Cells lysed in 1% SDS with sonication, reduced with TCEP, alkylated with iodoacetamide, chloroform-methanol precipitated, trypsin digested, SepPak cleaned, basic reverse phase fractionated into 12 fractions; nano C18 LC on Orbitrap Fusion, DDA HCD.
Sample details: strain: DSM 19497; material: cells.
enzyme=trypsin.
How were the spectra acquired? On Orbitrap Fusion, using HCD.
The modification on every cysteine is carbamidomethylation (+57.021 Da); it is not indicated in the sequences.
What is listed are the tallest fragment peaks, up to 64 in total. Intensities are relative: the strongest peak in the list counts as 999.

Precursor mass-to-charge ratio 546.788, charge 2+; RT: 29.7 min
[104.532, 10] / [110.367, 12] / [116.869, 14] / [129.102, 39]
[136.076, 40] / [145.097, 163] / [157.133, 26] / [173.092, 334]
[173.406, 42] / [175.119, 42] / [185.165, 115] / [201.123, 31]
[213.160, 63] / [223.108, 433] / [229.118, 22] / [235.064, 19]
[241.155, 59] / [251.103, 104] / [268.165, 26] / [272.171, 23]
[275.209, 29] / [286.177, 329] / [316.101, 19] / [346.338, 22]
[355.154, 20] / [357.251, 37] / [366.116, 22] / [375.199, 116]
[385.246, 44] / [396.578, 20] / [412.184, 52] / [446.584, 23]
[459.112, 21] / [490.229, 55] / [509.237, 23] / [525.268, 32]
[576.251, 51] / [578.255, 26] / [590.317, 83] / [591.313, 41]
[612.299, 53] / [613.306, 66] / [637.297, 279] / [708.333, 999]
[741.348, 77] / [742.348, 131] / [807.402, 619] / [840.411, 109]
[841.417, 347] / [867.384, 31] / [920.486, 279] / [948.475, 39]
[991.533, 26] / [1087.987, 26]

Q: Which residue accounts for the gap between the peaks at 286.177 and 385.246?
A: The two peaks differ by 99.069; this matches valine (V), residue mass 99.068.

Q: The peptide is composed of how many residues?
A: Peptide length = 10 residues.

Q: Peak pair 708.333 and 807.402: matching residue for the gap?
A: The spacing of 99.069 matches valine (V), whose residue mass is 99.068.

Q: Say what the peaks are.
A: y(1) = 175.12; y(3) = 375.20; y(4) = 490.23; y(5) = 637.30; y(6) = 708.33; y(7) = 807.40; y(8) = 920.49; y(9) = 991.53; b(2) = 173.09; b(3) = 286.18; b(4) = 385.25; b(3)-H2O = 268.17; a(2) = 145.10; a(4) = 357.25; internal LV-CO = 185.17; internal LV = 213.16

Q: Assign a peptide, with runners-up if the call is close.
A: TALVAFDAER
Assignment confidence: firm, 99%
Other candidates: none

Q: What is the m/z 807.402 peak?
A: The identity of the m/z 807.402 peak is y(7): the last 7 residues (VAFDAER), charge 1+.